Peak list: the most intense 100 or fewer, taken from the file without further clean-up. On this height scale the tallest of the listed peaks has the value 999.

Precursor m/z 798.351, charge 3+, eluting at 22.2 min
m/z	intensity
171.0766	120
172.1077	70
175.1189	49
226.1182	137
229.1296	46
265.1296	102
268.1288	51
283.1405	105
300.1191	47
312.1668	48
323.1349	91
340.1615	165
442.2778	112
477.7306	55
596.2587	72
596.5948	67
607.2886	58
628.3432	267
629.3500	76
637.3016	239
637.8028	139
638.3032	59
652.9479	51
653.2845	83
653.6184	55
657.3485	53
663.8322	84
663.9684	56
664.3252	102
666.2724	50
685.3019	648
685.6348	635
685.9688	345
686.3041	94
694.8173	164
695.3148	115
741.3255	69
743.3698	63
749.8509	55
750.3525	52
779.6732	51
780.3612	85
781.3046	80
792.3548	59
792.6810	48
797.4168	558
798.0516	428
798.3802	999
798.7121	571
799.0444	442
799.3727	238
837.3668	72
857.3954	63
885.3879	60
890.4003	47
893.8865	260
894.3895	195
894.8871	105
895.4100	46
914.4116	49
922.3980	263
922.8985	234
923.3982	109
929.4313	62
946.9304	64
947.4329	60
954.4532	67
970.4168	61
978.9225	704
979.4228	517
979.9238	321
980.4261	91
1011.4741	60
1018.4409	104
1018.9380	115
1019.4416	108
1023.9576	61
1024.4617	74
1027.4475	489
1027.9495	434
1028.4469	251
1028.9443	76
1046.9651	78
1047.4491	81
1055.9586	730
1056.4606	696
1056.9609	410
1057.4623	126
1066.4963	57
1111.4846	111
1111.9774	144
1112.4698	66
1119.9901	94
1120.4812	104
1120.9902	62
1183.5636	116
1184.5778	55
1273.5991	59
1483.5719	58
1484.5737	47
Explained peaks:
175.12: y1 +R
442.28: y4 +IGP
628.34: y6 +GE
743.37: y7 +D
929.43: y9 +GE
1273.60: y12 +GMR
637.30: y12(2+)
694.82: y13(2+) +D
837.37: y16(2+) +P(+15.99)GD
893.89: y17(2+) +P(+15.99)
922.40: y18(2+) +G
978.92: y19(2+) +P(+15.99)
1027.45: y20(2+) +P
1055.96: y21(2+) +G
1119.99: y22(2+) +Q
283.14: b3 +GPQ
340.16: b4 +G
607.29: b7 +PP(+15.99)G
890.40: b10 +P(+15.99)P(+15.99)G
312.17: y3-NH3
970.42: y19-NH3(2+)
1018.44: y20-H2O(2+)
1047.45: y21-NH3(2+)
1111.48: y22-NH3(2+)
265.13: b3-H2O
323.13: b4-NH3
792.35: parent-H2O(3+)
171.08: internal P(+15.99)G
226.12: internal PQ
268.13: internal GPP(+15.99)
629.35: y6 13C
637.80: y12(2+) 13C
638.30: y12(2+) 13C2
695.31: y13(2+) 13C
894.39: y17(2+) 13C
894.89: y17(2+) 13C2
922.90: y18(2+) 13C
923.40: y18(2+) 13C2
979.42: y19(2+) 13C
979.92: y19(2+) 13C2
980.43: y19(2+) 13C3
1018.94: y20-H2O(2+) 13C
1019.44: y20-H2O(2+) 13C2
1027.95: y20(2+) 13C
1028.45: y20(2+) 13C2
1028.94: y20(2+) 13C3
1056.46: y21(2+) 13C
1056.96: y21(2+) 13C2
1057.46: y21(2+) 13C3
1111.98: y22-NH3(2+) 13C
1112.47: y22-NH3(2+) 13C2
Peptide matches: {"GPQGPP(+15.99)GP(+15.99)P(+15.99)GDDGMRGEDGEIGPR": "75%", "something unlisted": "25%"}

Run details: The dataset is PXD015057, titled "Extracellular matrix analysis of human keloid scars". Organism(s): Homo sapiens. Sample conditions: material: dermis (de-epithelialized skin); extract: 4 M guanidine hydrochloride (integral ECM fraction). Enzyme used for proteolysis: trypsin. What were the spectra measured on? Q Exactive.